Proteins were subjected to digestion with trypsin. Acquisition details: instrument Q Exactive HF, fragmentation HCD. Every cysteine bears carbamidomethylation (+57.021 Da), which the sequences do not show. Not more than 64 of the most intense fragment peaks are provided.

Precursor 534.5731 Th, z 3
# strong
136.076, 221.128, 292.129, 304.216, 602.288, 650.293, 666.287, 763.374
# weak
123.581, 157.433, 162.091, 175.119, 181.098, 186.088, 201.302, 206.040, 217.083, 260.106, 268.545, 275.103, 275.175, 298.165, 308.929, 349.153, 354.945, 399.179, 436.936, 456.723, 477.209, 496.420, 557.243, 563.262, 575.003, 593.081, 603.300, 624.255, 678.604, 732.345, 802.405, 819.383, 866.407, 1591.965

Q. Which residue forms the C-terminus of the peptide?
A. That is arginine (R).

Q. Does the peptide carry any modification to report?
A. Yes, namely oxidation on M5.

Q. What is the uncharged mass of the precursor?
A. The neutral mass is 1600.697 Da, from (m/z − 1.00728) × 3.

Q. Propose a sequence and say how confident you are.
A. YQGQM[Oxidation]QSLSEQMR
Reliability: very likely, 95%
Lower-ranked matches: YQGQMQSLSEQM[Oxidation]R [long shot, 5%]

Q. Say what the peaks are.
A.
y1 175.119
y4 563.262
y5 650.293
y6 763.374
b2 292.129
b3 349.153
b4 477.209
b2-NH3 275.103
int QG 186.088
int SE 217.083
int QM 260.106
immonium Y 136.076

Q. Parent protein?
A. Sll0858 protein (sll0858, P73742), residues 108 to 120.

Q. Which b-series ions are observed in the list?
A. b2, b3 and b4.

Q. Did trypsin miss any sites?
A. No site was missed.